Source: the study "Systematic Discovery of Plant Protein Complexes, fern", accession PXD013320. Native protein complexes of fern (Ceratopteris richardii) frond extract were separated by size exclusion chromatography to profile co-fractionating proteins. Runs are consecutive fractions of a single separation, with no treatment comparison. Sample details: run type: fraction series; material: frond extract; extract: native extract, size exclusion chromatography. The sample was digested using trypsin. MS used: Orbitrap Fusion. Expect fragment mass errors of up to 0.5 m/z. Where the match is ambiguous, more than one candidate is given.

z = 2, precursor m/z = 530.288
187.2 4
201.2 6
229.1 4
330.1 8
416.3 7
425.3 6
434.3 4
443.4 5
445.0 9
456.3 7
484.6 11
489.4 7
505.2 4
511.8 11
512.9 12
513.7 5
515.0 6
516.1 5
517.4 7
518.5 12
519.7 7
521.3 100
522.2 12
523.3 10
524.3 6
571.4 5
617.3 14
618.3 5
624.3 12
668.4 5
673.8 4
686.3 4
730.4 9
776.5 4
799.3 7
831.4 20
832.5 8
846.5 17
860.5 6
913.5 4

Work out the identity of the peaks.
201.2 a(2); 229.1 b(2); 330.1 b(3); 416.3 y(7)²⁺; 425.3 b(4)-H2O; 443.4 b(4); 489.4 y(4); 521.3 precursor-H2O²⁺; 571.4 b(5); 617.3 y(5); 618.3 y(5) isotope; 730.4 y(6); 799.3 b(7); 831.4 y(7); 832.5 y(7) isotope; 913.5 b(8)

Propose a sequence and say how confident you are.
DLTLQEVNK
Match probability: 99%

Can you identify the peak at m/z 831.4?
m/z: 831.4 | Ion: y(7) | Description: the last 7 residues (TLQEVNK), charge 1+